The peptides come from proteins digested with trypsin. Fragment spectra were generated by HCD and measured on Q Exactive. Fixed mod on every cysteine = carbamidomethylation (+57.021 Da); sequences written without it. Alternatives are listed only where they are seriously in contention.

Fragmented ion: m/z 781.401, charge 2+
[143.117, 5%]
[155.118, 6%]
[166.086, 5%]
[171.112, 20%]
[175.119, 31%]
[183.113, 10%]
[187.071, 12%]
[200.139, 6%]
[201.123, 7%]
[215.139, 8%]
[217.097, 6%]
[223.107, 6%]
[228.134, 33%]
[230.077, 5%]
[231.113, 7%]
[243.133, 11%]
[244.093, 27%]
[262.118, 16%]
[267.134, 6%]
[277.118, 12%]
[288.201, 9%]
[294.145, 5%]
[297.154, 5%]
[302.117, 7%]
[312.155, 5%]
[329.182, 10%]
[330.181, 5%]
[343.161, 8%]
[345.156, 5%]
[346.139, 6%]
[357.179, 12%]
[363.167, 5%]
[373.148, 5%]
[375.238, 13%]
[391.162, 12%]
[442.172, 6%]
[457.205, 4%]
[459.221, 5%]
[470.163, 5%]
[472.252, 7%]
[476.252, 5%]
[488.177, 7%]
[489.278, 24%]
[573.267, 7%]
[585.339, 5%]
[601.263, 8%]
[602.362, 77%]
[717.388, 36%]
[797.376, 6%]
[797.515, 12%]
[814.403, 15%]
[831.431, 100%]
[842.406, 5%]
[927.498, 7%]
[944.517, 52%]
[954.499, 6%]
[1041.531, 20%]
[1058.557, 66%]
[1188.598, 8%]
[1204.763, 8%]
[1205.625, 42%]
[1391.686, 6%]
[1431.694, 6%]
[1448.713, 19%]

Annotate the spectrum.
175.12 y1 +R, 288.20 y2 +L, 375.24 y3 +S, 489.28 y4 +N, 602.36 y5 +L, 717.39 y6 +D, 831.43 y7 +N, 944.52 y8 +L, 1058.56 y9 +N, 1205.63 y10 +F, 1391.69 y12 +GE, 1448.71 y13 +G, 171.11 b2 +IG, 228.13 b3 +G, 357.18 b4 +E, 472.25 y4-NH3, 585.34 y5-NH3, 814.40 y7-NH3, 1041.53 y9-NH3, 1188.60 y10-NH3, 1431.69 y13-NH3, 601.26 b6-NH3, 143.12 a2, 200.14 a3, 329.18 a4, 183.11 internal SL-H2O, 187.07 internal GE, 201.12 internal SL, 230.08 internal ND, 244.09 internal GGE, 262.12 internal FN, 277.12 internal EF, 343.16 internal LND, 373.15 internal EFN-H2O, 391.16 internal EFN, 457.21 internal NLND

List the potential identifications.
IGGEFNLNDLNSLR - 0.99

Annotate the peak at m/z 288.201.
The ion y2 gives the peak at m/z 288.201; it corresponds to the last 2 residues (LR), charge 1+.

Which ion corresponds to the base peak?
What appears at m/z 831.431 is y7, namely the last 7 residues (NDLNSLR), charge 1+.